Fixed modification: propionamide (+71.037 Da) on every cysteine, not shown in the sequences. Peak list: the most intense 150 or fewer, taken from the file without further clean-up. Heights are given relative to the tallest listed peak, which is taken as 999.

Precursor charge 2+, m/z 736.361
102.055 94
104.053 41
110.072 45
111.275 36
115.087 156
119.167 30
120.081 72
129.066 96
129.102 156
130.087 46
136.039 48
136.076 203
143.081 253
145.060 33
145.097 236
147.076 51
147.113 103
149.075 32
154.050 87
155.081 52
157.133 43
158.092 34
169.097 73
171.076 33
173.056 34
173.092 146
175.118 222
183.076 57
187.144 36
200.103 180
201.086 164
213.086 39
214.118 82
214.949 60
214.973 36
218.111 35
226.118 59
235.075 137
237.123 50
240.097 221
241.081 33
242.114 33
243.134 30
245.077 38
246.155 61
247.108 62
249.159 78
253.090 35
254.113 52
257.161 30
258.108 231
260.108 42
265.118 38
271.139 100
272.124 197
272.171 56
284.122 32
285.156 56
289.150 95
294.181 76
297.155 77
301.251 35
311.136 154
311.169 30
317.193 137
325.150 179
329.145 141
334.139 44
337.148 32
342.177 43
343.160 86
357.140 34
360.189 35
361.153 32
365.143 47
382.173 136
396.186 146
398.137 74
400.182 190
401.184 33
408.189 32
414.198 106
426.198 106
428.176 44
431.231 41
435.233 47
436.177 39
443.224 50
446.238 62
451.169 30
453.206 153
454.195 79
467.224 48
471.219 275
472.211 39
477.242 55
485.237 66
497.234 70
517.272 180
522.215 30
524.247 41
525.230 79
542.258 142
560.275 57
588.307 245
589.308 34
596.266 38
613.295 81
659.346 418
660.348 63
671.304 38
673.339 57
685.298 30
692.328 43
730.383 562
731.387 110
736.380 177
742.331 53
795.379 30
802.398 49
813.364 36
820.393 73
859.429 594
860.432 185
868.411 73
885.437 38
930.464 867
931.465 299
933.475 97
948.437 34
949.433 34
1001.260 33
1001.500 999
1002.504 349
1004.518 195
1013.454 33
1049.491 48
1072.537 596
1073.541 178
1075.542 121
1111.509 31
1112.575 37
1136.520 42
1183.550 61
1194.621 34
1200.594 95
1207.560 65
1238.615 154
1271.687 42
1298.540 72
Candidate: EAAAAEQAAAEAAAAR - possible or EAAAAQEAAAEAAAAR - unlikely
Neutral mass: 1470.707 Da
Explained peaks (first sequence): y8 (730.383), y7 (659.346), y6 (588.307), y1 (175.118), b3 (272.124), AAEQ internal (400.182), b4-H2O (325.150), b2 (201.086), AEQ-H2O internal (311.136), b5-H2O (396.186), a2 (173.092), AEQ internal (329.145), y3 (317.193), y8 M+1 (731.387), b5 (414.198), QAA internal (271.139), y13 (1200.594), a1 (102.055), b4 (343.160), AAA internal (214.118), b6-H2O (525.230), y7 M+1 (660.348), y2 (246.155), b2-H2O (183.076), AAAA internal (285.156), b8 (742.331), b3-H2O (254.113), QAAA internal (342.177), b7 (671.304), y6 M+1 (589.308), y1-NH3 (158.092), b11 (1013.454), AAEQ internal M+1 (401.184)

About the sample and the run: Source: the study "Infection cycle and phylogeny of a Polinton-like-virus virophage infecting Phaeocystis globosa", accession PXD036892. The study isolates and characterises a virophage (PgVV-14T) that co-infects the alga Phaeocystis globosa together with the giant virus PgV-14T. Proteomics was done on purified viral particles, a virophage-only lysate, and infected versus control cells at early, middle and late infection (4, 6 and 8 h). Conditions of this sample: method: Q Exactive HF. The peptides come from proteins digested with trypsin. The spectra were recorded with HCD fragmentation.